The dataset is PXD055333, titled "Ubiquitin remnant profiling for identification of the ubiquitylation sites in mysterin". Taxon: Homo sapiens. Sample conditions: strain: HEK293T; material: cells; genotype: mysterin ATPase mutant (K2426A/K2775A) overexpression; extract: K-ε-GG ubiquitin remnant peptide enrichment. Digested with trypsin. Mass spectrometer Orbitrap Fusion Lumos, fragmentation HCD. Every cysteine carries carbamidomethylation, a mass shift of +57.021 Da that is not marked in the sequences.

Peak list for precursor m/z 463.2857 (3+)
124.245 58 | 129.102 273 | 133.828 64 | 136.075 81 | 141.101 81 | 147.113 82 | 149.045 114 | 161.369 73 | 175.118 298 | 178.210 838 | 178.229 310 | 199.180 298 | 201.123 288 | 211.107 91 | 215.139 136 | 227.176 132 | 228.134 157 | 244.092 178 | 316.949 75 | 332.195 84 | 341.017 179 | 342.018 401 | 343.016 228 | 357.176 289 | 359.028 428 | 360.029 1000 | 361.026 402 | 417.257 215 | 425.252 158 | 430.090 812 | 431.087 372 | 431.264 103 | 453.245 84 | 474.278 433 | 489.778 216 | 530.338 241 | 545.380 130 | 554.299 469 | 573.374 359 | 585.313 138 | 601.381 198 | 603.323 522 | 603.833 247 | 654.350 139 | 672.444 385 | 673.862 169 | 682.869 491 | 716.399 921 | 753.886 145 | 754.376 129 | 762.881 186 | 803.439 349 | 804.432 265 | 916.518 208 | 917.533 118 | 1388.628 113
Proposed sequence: KIIAFVLEGK[+114.0429]R, 99%
Elemental formula: C64H110N18O16
Monoisotopic mass: 1386.8347 Da
Precursor error: +0.4 ppm
Protein: Trans-Golgi network integral membrane protein 2 (TGOLN2, O43493)
Location: 408-418
Observed mass: 1386.835 Da
Order not shown by the fragments: K1-F5
Peak assignments: 175.118: y1 | 332.195: int IAF | 417.257: y2 | 431.264: int IAFV | 474.278: y3 | 545.380: a5 | 573.374: b5 | 585.313: y4-H2O | 603.323: y4 | 672.444: b6 | 716.399: y5